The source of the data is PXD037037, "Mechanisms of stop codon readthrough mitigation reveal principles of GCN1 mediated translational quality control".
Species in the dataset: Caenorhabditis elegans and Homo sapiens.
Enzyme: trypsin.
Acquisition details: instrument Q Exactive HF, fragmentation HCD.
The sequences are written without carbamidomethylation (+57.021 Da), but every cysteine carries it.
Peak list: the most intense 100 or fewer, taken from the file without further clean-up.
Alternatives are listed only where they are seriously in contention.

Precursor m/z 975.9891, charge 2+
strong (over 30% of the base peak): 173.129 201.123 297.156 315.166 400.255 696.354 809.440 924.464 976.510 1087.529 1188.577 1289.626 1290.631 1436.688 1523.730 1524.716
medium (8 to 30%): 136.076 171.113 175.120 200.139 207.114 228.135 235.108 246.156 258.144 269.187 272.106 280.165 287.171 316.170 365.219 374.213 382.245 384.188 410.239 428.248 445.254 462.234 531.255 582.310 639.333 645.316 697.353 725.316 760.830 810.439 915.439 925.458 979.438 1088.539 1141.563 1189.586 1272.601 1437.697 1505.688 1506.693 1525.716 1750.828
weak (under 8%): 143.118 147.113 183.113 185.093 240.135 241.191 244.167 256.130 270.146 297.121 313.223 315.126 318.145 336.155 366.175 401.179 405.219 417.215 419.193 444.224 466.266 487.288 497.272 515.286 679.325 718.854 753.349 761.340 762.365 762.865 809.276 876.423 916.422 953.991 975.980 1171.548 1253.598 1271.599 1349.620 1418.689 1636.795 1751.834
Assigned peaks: 175.120 y1 +R, 246.156 y2 +A, 374.213 y3 +Q, 445.254 y4 +A, 582.310 y5 +H, 639.333 y6 +G, 696.354 y7 +G, 809.440 y8 +L, 924.464 y9 +D, 1087.529 y10 +Y, 1188.577 y11 +T, 1289.626 y12 +T, 645.316 y12++, 1436.688 y13 +F, 718.854 y13++, 1523.730 y14 +S, 762.365 y14++, 1636.795 y15 +I, 201.123 b2 +SL, 258.144 b3 +G, 315.166 b4 +G, 428.248 b5 +I, 515.286 b6 +S, 679.325 y7-NH3, 1171.548 y11-NH3, 1271.599 y12-H2O, 1272.601 y12-NH3, 1418.689 y13-H2O, 183.113 b2-H2O, 240.135 b3-H2O, 297.156 b4-H2O, 410.239 b5-H2O, 497.272 b6-H2O, 173.129 a2, 287.171 a4, 400.255 a5, 487.288 a6, 143.118 int(LG-CO), 171.113 int(LG), 207.114 int(SF-CO), 228.135 int(LGG), 235.108 int(SF), 318.145 int(SFT-H2O), 336.155 int(SFT), 136.076 immonium Y, 316.170 b4 isotope, 697.353 y7 isotope, 762.865 y14++ isotope, 810.439 y8 isotope, 1088.539 y10 isotope, 1189.586 y11 isotope, 1290.631 y12 isotope, 1437.697 y13 isotope
Matches:
1. SLGGISFTTYDLGGHAQAR (confident)
Precursor error: +2.1 ppm
Explained intensity: 74%
Bonds covered: 17 of 18
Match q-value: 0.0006
Order not fixed by the main ion series: S1-L2